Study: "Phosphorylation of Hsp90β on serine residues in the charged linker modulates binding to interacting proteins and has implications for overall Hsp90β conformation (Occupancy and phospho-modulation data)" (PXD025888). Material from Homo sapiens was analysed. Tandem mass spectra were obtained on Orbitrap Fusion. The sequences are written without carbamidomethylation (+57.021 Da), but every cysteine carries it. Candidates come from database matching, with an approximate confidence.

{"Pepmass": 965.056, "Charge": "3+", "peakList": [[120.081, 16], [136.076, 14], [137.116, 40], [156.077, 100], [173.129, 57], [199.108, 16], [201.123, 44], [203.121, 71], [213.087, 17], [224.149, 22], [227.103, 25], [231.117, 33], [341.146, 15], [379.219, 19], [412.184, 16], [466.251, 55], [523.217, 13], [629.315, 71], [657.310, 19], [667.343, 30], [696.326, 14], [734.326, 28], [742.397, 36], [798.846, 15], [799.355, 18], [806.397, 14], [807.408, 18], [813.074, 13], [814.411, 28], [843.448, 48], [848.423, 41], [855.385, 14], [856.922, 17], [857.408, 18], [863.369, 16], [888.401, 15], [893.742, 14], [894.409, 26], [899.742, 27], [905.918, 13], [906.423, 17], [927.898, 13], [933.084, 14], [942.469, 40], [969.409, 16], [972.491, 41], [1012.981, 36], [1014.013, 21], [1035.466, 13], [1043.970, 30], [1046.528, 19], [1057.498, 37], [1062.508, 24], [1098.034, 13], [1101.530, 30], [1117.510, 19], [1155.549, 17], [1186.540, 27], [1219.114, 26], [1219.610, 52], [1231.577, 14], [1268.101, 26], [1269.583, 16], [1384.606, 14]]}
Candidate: SLLSHEFQDET(+79.97)DT(+79.97)EEETLYSSK(+8.01)H
Estimated probability: 99%
Also possible: n/a
Modified residues: phosphorylation on T11, phosphorylation on T13 and a heavy SILAC label on K22
Formula: C110[13C]6H175N27[15N]2O53P2
Intensity explained: 45%
Bonds covered: 14 of 22
Protein match: Carboxypeptidase D (CPD, O75976)
Location: 1358-1380
Species: Homo sapiens
Order taken from the database: S1-L2, L3-E6, T11-E14, S21-K22
Labelled peaks: [(120.081, "imm(F)"), (136.076, "imm(Y)"), (156.077, "y1"), (173.129, "a2"), (201.123, "b2"), (224.149, "int SK(+8.01)"), (379.219, "y3"), (466.251, "y4"), (629.315, "y5"), (657.310, "y11-98^2"), (667.343, "b6"), (742.397, "y6"), (814.411, "b7"), (843.448, "y7"), (942.469, "b8"), (972.491, "y8"), (1057.498, "b9"), (1101.530, "y9"), (1186.540, "b10"), (1269.583, "b11-98"), (1384.606, "b12-98")]